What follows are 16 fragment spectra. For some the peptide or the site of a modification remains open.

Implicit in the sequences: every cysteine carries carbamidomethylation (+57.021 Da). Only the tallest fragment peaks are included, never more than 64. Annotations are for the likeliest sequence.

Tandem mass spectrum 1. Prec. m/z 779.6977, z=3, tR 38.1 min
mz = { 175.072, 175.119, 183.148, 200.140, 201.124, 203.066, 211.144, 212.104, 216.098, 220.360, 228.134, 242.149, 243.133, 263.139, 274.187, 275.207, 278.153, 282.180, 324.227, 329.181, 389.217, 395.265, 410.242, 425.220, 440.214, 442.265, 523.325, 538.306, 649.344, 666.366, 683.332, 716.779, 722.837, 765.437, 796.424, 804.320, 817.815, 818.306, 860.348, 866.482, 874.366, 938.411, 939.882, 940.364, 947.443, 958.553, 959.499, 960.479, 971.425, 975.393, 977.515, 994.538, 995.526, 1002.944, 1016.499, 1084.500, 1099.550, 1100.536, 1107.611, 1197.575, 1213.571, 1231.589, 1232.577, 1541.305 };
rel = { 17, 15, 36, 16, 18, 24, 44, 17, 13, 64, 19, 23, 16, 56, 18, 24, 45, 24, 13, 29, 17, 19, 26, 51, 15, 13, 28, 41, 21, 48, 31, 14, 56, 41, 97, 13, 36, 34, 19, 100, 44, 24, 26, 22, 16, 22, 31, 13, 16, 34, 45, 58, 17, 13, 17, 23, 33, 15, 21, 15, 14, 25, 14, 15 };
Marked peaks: no ion series assigned
Possible identities: unknown

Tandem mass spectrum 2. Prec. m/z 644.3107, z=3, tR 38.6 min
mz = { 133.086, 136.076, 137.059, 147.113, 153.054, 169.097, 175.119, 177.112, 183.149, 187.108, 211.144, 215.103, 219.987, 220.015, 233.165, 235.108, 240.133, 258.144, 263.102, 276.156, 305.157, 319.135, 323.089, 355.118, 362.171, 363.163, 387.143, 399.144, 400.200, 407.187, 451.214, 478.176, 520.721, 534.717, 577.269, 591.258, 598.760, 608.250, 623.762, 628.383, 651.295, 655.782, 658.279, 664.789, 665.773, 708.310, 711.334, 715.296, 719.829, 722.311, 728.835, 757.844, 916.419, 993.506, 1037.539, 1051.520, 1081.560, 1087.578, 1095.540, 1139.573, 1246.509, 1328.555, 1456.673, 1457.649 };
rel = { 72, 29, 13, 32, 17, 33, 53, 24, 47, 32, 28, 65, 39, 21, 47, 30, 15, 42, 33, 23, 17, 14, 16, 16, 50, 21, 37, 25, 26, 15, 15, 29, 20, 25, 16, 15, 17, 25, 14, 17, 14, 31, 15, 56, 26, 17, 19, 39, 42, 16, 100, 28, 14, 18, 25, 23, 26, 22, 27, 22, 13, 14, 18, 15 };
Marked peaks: {"y13 2+": 728.835, "b2": 215.103, "b3": 362.171, "y2-H2O": 258.144, "y13-H2O 2+": 719.829, "a2": 187.108, "y1": 147.113, "y2": 276.156, "y13": 1456.673, "y11 2+": 623.762, "y16 2+": 916.419}
Possible identities:
* VDFIPISGFEGDNLIEK and a calcium ion in place of two protons (+37.947 Da), position not fixed by the fragments	40%

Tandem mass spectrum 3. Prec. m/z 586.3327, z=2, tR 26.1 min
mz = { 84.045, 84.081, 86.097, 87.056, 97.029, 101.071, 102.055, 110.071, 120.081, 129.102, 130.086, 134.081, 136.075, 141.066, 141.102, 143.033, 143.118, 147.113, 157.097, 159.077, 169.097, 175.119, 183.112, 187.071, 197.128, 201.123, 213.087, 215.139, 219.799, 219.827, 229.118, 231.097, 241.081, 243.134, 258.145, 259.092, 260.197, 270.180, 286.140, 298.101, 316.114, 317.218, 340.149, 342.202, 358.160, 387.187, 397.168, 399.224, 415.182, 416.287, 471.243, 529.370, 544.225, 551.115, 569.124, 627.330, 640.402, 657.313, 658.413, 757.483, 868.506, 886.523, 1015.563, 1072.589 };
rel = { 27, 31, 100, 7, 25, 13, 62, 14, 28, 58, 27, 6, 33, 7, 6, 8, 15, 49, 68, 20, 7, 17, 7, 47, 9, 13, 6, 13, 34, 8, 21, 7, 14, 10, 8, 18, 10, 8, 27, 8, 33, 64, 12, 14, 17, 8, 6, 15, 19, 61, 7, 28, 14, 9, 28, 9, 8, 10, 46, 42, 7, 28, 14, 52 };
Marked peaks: {"L/I immonium": 86.097, "b1": 157.097, "E immonium": 102.055, "a1": 129.102, "y1": 147.113, "y6": 757.483, "K-NH3 immonium": 84.081, "y7": 886.523, "E-H2O immonium": 84.045, "y1-NH3": 130.086, "b2": 286.140, "b3": 415.182, "internal DLI": 342.202, "y2": 260.197, "a3": 387.187, "a2": 258.145, "b3-H2O": 397.168}
Possible identities:
* (fo)-KEEIRDLIK	85%
From protein: Heat shock protein 110 (PF3D7_0708800, Q8IC01); Species: Plasmodium falciparum

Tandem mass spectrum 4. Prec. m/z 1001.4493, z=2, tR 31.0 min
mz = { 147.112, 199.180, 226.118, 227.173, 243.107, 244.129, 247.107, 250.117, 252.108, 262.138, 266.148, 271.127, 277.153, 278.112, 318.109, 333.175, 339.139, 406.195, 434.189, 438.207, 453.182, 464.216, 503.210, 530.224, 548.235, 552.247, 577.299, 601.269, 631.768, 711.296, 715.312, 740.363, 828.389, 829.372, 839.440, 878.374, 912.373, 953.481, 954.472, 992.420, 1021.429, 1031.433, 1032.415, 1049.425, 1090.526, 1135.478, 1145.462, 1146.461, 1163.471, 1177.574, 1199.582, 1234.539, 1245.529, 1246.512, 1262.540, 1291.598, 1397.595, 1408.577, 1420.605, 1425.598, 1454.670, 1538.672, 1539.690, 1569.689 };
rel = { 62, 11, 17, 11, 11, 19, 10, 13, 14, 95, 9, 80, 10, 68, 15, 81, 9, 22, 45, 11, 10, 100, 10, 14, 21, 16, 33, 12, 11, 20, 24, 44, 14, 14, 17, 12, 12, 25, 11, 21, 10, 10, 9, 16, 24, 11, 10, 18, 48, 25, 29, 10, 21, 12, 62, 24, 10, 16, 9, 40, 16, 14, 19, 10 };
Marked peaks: {"y4": 464.216, "y2": 262.138, "y3": 333.175, "b2": 271.127, "internal YN": 278.112, "y1": 147.112, "b10": 1262.540, "b9": 1163.471, "b3": 434.189, "y6": 740.363, "b11": 1425.598, "y5": 577.299, "y8": 953.481, "y10": 1177.574, "y9": 1090.526, "y11": 1291.598, "a3": 406.195, "b4": 548.235, "b10-NH3": 1245.529, "b5": 711.296, "y2-H2O": 244.129, "b9-NH3": 1146.461, "y7": 839.440, "b8": 1049.425, "y12": 1454.670, "b11-NH3": 1408.577, "internal MAD": 318.109, "internal HN": 252.108, "b12": 1538.672, "b4-H2O": 530.224, "internal YN-CO": 250.117, "b7": 912.373, "a9": 1135.478, "internal SHNV": 438.207, "b10 2+": 631.768, "internal NSHN": 453.182, "a10": 1234.539, "a8": 1021.429, "b9-H2O": 1145.462, "internal YI": 277.153, "b8-NH3": 1032.415, "internal NSH": 339.139}
Possible identities:
* (fo)-LEYNYNSHNVYIMADK	85%
From protein: Green fluorescent protein (GFP, P42212); Species: Aequorea victoria

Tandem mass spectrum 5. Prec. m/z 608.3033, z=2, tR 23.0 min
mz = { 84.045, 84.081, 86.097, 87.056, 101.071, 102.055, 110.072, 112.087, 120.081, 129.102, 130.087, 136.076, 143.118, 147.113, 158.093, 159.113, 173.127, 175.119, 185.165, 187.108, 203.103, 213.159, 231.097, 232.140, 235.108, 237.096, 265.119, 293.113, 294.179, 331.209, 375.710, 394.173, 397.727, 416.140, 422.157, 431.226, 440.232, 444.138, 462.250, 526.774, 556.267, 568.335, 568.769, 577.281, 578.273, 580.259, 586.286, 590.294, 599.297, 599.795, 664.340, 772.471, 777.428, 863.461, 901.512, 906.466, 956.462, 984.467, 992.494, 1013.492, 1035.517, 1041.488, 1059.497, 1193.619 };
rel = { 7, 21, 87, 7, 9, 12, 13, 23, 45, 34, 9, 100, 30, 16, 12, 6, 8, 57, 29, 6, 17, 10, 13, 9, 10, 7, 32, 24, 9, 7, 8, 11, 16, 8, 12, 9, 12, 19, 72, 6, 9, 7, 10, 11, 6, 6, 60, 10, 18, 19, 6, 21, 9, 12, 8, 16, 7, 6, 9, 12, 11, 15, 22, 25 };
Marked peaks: {"Y immonium": 136.076, "L/I immonium": 86.097, "y1": 175.119, "R-NH3 immonium": 112.087, "y7": 772.471, "precursor-NH3 2+": 599.795, "b3": 444.138, "precursor-H2O 2+": 599.297, "b9": 1041.488, "E immonium": 102.055, "y1-NH3": 158.093, "a9": 1013.492, "y9-NH3": 1035.517, "Q immonium": 101.071, "y2": 232.140, "y8": 901.512, "a3": 416.140, "E-H2O immonium": 84.045, "y3": 331.209, "y9 2+": 526.774, "b8": 984.467}
Possible identities:
* YEELQVTVGR with a sodium ion in place of a proton (+21.982 Da) (unlocalised)	90%
From protein: Keratin, type II cytoskeletal 2 epidermal (KRT2, P35908); Species: Homo sapiens

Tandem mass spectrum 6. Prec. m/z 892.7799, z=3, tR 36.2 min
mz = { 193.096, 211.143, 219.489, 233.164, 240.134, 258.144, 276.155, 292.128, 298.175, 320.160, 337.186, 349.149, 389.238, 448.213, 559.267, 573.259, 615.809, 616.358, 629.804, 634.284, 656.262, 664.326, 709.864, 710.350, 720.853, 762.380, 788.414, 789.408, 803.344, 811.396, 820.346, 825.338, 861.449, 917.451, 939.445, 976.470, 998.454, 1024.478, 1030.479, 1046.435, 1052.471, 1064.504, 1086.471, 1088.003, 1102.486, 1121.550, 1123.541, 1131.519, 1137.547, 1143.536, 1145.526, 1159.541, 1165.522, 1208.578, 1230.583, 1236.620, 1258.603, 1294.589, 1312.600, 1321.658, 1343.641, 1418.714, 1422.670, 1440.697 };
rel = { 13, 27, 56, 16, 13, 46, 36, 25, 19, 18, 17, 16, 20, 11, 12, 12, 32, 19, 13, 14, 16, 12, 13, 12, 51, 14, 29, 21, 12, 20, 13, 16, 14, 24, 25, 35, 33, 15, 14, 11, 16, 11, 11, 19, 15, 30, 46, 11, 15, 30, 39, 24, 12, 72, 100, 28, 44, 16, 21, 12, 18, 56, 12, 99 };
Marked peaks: {"y11": 1208.578, "y13": 1418.714, "y2-H2O": 258.144, "b11": 1258.603, "b10": 1145.526, "y2": 276.155, "b9": 998.454, "y10": 1121.550, "y7": 788.414, "internal SGF": 292.128, "y8": 917.451, "y3": 389.238, "y5": 616.358, "b20 2+": 1088.003, "internal PIS": 298.175, "b3": 320.160, "internal GYQ": 349.149, "b8": 861.449, "b7": 762.380, "b6": 634.284, "y13 2+": 709.864, "b11 2+": 629.804, "y12": 1321.658, "b10 2+": 573.259, "b4": 448.213}
Possible identities:
* VGYQADKVDFIPISGFEGDNLIEK and a sodium ion in place of a proton (+21.982 Da), position not fixed by the fragments	90%
From protein: Elongation factor 1-alpha (PF3D7_1357000, Q8I0P6); Species: Plasmodium falciparum

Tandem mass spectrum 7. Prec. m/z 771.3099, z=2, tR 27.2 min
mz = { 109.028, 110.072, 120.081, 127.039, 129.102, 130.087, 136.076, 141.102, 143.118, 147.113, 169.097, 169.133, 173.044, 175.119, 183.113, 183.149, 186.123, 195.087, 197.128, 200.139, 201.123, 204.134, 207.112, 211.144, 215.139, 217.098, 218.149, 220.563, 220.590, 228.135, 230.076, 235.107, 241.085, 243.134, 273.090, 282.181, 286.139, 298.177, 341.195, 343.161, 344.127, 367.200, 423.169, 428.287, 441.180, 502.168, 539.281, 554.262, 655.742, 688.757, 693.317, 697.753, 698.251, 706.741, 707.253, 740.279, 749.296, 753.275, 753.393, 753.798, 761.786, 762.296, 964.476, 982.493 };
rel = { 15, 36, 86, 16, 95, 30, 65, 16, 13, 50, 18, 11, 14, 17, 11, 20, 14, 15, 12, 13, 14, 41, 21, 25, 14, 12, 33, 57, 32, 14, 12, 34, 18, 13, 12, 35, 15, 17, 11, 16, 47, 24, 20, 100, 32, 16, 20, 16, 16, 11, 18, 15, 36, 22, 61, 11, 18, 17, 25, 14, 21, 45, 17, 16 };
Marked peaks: {"y1-H2O": 129.102, "F immonium": 120.081, "Y immonium": 136.076, "y1": 147.113, "precursor-H2O 2+": 762.296, "y2": 204.134, "b2": 235.107, "y1-NH3": 130.087, "y3": 367.200, "a2": 207.112, "y5": 539.281, "y7": 749.296, "y2-H2O": 186.123, "b2-H2O": 217.098}
Possible identities:
* FSVSGEGEGDATYGK and a potassium ion in place of a proton (+37.956 Da), position not fixed by the fragments	40%

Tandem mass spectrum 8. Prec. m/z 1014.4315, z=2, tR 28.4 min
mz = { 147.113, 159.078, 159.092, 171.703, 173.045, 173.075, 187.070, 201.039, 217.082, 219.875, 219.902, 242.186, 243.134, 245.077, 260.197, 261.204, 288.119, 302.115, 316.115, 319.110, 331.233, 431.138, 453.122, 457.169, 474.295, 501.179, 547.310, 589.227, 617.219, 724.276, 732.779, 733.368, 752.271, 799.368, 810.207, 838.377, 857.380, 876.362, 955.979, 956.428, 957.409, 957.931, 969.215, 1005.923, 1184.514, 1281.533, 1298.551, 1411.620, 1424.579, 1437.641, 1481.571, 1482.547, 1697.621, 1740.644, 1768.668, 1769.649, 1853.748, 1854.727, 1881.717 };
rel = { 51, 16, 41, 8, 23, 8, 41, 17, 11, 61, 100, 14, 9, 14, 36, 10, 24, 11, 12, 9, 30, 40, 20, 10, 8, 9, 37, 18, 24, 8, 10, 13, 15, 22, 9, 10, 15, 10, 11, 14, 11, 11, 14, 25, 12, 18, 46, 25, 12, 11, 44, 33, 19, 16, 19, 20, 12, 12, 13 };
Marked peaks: {"y1": 147.113, "y12": 1298.551, "b13": 1481.571, "W immonium": 159.092, "b2": 187.070, "b4": 431.138, "y5": 547.310, "y2": 260.197, "y3": 331.233, "y13": 1411.620, "precursor-NH3 2+": 1005.923, "a3": 288.119, "b5": 617.219, "y14 2+": 799.368, "b16": 1768.668, "b15": 1697.621, "y12-NH3": 1281.533, "a5": 589.227, "a2": 159.078, "y9": 956.428, "y2-H2O": 242.186, "internal ED": 245.077, "b17": 1881.717, "a17": 1853.748, "b3": 316.115, "y11": 1184.514, "internal SE": 217.082, "internal DW": 302.115}
Possible identities:
* DAEDWLNNNSNADSEALK with a sodium ion in place of a proton (+21.982 Da) (unlocalised)	90%

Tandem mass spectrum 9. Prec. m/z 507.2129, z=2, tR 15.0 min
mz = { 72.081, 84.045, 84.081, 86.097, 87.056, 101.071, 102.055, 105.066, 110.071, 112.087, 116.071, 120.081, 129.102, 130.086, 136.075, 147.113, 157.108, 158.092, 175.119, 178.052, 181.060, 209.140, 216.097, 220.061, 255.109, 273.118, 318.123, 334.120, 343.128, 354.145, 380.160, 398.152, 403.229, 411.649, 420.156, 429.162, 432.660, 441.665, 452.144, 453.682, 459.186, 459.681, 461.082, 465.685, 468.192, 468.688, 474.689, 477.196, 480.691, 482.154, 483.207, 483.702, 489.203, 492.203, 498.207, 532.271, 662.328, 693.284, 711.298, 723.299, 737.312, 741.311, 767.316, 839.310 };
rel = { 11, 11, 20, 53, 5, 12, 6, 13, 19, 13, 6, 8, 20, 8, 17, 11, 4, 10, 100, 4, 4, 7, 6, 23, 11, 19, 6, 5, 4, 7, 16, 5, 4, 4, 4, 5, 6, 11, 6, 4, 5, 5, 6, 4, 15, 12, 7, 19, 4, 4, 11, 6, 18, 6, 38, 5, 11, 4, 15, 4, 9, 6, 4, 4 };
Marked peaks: {"y1": 175.119, "L/I immonium": 86.097, "precursor-H2O 2+": 498.207, "y2-NH3": 273.118, "R-NH3 immonium": 112.087, "Q immonium": 101.071, "E-H2O immonium": 84.045, "y7-H2O 2+": 441.665, "y1-NH3": 158.092, "E immonium": 102.055, "y5-H2O 2+": 334.120, "y6-H2O 2+": 398.152, "y4": 532.271, "b4": 482.154, "b7": 839.310, "y1-H2O": 157.108, "y3": 403.229, "y5 2+": 343.128}
Possible identities:
* LSQDEIDR with a calcium ion in place of two protons (+37.947 Da); the site is not settled	90%

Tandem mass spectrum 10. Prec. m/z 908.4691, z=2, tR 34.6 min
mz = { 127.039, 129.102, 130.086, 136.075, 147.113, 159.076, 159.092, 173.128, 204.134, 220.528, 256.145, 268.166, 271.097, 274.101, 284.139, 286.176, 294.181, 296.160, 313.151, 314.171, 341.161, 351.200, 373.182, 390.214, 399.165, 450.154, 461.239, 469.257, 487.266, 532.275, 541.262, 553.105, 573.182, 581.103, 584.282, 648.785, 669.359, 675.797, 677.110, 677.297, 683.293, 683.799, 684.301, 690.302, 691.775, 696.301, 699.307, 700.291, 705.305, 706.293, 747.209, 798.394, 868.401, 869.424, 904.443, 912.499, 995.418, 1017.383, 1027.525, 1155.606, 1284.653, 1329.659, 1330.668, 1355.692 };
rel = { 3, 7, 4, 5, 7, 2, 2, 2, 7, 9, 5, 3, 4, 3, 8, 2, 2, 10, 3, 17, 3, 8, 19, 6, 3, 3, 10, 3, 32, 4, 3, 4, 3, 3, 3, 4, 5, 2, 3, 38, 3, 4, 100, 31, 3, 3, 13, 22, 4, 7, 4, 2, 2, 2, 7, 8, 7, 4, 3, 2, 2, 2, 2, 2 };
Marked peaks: {"y4": 487.266, "y3-NH3": 373.182, "b3": 314.171, "b3-H2O": 296.160, "b4": 461.239, "y8": 912.499, "b8": 904.443, "y1-H2O": 129.102, "y2": 204.134, "y1": 147.113, "y3": 390.214, "b5": 532.275, "y1-NH3": 130.086, "internal PWG": 341.161, "y4-H2O": 469.257, "y9": 1027.525, "internal PSQ": 313.151, "b12 isotope": 1330.668, "W immonium": 159.092, "b12": 1329.659, "y11": 1284.653, "b14-NH3 2+": 798.394, "y10": 1155.606, "a3": 286.176, "y12": 1355.692}
Possible identities:
* (fo)-VSVFAEKDPSQIPWGK	80%
* VS(fo)VFAEKDPSQIPWGK	10%
From protein: Glyceraldehyde-3-phosphate dehydrogenase (PF3D7_1462800, Q8IKK7); Species: Plasmodium falciparum

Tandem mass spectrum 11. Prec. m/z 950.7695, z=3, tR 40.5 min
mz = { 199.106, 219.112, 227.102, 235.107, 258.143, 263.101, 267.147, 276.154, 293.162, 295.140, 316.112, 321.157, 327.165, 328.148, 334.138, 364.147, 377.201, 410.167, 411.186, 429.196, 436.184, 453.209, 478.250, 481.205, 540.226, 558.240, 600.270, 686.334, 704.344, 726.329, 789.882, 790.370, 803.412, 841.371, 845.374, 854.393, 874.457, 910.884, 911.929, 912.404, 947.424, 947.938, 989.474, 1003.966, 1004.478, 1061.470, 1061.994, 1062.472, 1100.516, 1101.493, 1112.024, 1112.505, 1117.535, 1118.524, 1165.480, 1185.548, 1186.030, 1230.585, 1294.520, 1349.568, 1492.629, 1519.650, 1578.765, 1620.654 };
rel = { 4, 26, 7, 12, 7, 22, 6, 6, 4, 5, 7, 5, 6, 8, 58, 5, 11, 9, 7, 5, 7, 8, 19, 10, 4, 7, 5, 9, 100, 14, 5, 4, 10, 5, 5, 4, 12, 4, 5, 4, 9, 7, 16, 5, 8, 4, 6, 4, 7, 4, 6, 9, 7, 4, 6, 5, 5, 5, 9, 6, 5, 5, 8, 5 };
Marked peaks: {"y6": 704.344, "b3": 334.138, "b2": 219.112, "internal FD": 263.101, "y4": 478.250, "y9": 989.474, "internal FD-CO": 235.107, "y8": 874.457, "y3": 377.201, "y7": 803.412, "b4": 481.205, "b11": 1294.520, "internal FDF": 410.167, "y17 2+": 947.424, "y6-H2O": 686.334, "a4": 453.209, "internal EPT": 328.148, "internal PETTE": 558.240, "internal EP": 227.102, "y10": 1117.535, "y2-H2O": 258.143, "y10-NH3": 1100.516, "y2": 276.154, "y20 2+": 1112.024, "internal PTQ": 327.165, "b10": 1165.480, "y16 2+": 911.929, "y21 2+": 1185.548, "y18 2+": 1003.966, "internal PETT": 429.196, "y5-H2O 2+": 295.140, "b13": 1492.629, "internal FTD": 364.147, "internal PT": 199.106}
Possible identities:
* AFDFFTDLADEPTQLQDAVPETTEK and a sodium ion in place of a proton (+21.982 Da), position not fixed by the fragments	90%
From protein: Skeleton-binding protein 1 (PF3D7_0501300, Q8I487); Species: Plasmodium falciparum

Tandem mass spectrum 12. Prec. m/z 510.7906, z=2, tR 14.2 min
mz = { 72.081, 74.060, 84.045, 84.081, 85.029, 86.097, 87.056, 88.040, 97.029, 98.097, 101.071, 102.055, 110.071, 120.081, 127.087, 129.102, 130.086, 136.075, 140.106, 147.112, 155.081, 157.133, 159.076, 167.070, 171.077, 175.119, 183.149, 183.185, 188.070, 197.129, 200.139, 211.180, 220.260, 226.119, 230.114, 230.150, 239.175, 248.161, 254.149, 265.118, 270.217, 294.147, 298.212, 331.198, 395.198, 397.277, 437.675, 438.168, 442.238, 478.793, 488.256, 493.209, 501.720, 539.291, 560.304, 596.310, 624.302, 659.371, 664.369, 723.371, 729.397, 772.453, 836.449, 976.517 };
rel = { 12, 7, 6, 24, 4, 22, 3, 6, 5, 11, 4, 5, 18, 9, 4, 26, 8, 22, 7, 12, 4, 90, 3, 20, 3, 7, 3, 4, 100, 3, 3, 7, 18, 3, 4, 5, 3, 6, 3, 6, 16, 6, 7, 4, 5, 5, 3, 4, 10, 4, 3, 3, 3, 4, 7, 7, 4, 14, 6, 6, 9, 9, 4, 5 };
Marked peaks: {"a2": 157.133, "y1-H2O": 129.102, "K-NH3 immonium": 84.081, "L/I immonium": 86.097, "a3": 270.217, "y6-CH4SO": 659.371, "V immonium": 72.081, "y1": 147.112, "y7-CH4SO": 772.453, "y1-NH3": 130.086, "b3": 298.212, "y5-CH4SO": 560.304, "T immonium": 74.060, "y6": 723.371, "Q-NH3 immonium": 84.045, "y2": 294.147, "b4": 397.277, "y3": 395.198, "y2-CH4SO": 230.150, "y7": 836.449, "y5": 624.302, "Q immonium": 101.071, "precursor-CH4SO 2+": 478.793, "y3-CH4SO": 331.198}
Possible identities:
* ALIVTQTM(ox)K	85%
From protein: Beta-lactoglobulin (LGB, P02754); Species: Bos taurus; Specificity: one end was not made by the enzyme

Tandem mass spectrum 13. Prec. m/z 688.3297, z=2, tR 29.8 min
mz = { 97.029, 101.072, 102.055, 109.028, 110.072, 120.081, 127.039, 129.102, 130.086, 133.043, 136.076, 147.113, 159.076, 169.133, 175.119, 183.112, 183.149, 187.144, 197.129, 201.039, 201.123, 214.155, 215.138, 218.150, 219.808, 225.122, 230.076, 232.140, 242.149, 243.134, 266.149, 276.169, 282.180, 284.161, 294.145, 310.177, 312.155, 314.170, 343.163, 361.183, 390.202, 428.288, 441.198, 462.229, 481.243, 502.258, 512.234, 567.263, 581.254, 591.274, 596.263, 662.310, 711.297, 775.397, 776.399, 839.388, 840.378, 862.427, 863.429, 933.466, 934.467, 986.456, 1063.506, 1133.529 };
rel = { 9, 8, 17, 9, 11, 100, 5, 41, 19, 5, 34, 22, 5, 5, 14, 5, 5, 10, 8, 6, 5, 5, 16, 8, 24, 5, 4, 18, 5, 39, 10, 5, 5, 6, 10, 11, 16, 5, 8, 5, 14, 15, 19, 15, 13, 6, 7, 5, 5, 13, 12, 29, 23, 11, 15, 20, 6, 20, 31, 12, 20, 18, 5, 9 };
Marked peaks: {"F immonium": 120.081, "y1-H2O": 129.102, "b2": 243.134, "Y immonium": 136.076, "y6": 711.297, "y1": 147.113, "y7": 839.388, "y1-NH3": 130.086, "y8": 986.456, "a1": 102.055, "a2": 215.138, "b3": 390.202, "y4": 481.243, "y5": 596.263, "y2": 310.177, "y9": 1133.529, "b2-H2O": 225.122, "y9 2+": 567.263, "internal FK": 276.169}
Possible identities:
* (fo)-TIFFKDDGNYK	70%
* T(fo)IFFKDDGNYK	20%
From protein: Green fluorescent protein (GFP, P42212); Species: Aequorea victoria

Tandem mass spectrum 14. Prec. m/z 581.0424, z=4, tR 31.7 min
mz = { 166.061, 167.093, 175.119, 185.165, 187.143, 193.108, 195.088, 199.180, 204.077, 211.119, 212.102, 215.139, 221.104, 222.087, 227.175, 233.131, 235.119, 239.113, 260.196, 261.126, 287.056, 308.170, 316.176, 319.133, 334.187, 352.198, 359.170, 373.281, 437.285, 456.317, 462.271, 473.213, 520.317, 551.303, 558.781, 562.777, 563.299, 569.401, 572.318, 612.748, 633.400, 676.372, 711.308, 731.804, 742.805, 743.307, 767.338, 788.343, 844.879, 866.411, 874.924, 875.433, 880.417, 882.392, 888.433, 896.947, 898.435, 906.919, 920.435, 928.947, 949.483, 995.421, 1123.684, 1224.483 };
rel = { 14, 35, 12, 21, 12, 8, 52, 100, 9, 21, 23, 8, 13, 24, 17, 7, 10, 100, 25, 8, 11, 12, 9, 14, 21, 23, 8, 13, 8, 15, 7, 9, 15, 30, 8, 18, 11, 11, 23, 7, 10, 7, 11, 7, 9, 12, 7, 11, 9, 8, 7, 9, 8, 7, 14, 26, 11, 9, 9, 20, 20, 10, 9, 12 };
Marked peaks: {"a2": 199.180, "y16-CH4SO 2+": 896.947, "y2": 260.196, "internal ITH": 352.198, "internal ITH-H2O": 334.187, "y16 2+": 928.947, "b2": 227.175, "y4-CH4SO": 456.317, "y4": 520.317, "y3": 373.281, "y3 2+": 187.143, "y5-CH4SO": 569.401, "y5": 633.400, "b15 2+": 844.879, "y16-NH3 2+": 920.435, "internal PNFN": 473.213, "internal PNF": 359.170, "y15 2+": 880.417, "b6": 676.372}
Possible identities:
* IITHPNFNGNTLDNDIM(ox)LIK and a sodium ion in place of a proton (+21.982 Da), position not fixed by the fragments	40%

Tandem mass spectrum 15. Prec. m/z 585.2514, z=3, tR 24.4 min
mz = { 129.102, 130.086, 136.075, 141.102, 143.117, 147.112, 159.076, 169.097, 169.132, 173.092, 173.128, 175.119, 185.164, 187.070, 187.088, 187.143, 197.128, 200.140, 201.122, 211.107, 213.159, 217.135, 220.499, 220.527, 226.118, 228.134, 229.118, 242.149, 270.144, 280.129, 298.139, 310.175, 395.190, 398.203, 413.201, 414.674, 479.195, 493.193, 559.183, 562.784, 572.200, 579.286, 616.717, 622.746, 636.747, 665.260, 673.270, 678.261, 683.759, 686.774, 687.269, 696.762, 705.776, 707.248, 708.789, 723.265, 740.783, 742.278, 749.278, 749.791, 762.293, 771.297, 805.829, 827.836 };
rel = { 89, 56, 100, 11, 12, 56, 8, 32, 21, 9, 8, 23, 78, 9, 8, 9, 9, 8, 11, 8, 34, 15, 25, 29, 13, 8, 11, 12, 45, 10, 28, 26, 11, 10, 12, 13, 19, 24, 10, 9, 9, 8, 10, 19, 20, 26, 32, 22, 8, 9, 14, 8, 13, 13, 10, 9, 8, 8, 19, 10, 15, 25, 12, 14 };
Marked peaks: {"Y immonium": 136.075, "y1-H2O": 129.102, "a2": 185.164, "y1-NH3": 130.086, "y1": 147.112, "b2": 213.159, "y2": 310.175, "y14 2+": 771.297, "y14-H2O 2+": 762.293, "y15 2+": 827.836, "y13 2+": 705.776}
Possible identities:
* VLMMNTGAEASETAYK and a calcium ion in place of two protons (+37.947 Da), position not fixed by the fragments	40%

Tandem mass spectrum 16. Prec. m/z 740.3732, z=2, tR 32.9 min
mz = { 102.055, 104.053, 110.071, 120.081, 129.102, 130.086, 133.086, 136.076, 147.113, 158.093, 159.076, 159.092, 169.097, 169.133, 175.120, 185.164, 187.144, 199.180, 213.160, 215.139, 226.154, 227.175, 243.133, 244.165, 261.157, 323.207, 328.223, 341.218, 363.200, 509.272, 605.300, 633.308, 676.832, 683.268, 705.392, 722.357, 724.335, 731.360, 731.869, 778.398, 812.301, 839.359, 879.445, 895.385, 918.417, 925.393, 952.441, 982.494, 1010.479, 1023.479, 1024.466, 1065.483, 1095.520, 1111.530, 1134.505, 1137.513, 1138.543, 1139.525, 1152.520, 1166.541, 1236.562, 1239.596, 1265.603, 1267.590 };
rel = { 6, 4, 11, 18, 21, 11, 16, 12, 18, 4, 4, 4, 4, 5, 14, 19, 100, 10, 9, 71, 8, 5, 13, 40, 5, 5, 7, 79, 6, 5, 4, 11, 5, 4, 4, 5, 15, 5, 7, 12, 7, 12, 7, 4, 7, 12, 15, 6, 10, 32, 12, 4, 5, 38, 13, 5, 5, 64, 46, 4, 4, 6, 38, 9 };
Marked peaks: {"a2": 187.144, "y3": 341.218, "b2": 215.139, "b10": 1139.525, "y10": 1152.520, "y2": 244.165, "y11": 1265.603, "a10": 1111.530, "y9": 1023.479, "y1-H2O": 129.102, "y1": 147.113, "y8": 952.441, "y10-H2O": 1134.505, "internal IE": 243.133, "y7": 839.359, "b7": 778.398, "y11 2+": 633.308, "y1-NH3": 130.086, "internal LI-CO": 199.180, "b9": 1010.479, "y2-H2O": 226.154, "b3": 328.223, "b8": 879.445, "a9": 982.494, "E immonium": 102.055, "y3-H2O": 323.207, "precursor-H2O 2+": 731.360, "internal LI": 227.175, "M immonium": 104.053}
Possible identities:
* TLIEALDTMEPPK with a sodium ion in place of a proton (+21.982 Da); the site is not settled	90%
From protein: Elongation factor 1-alpha (PF3D7_1357000, Q8I0P6); Species: Plasmodium falciparum

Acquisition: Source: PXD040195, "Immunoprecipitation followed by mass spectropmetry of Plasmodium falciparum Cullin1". The sample was sourced from Plasmodium falciparum 3D7. Immunoprecipitation–mass spectrometry was used to identify interacting partners of Plasmodium falciparum cullin-1. GFP-Trap pull-downs from parasites expressing endogenously GFP-tagged PfCullin-1 were compared with pull-downs from a GFP-expressing control line, in three independent experiments. Sample details: material: parasite lysate (asexual erythrocytic stages); genotype: GFP-expressing control; treatment: GFP-Trap immunoprecipitation; time: asynchronous culture; medium: RPMI 1640-albumax with human erythrocytes; extract: GFP-Trap eluate, in-gel tryptic digest. The protease here was trypsin. MS instrument: Q Exactive HF | fragmentation: HCD.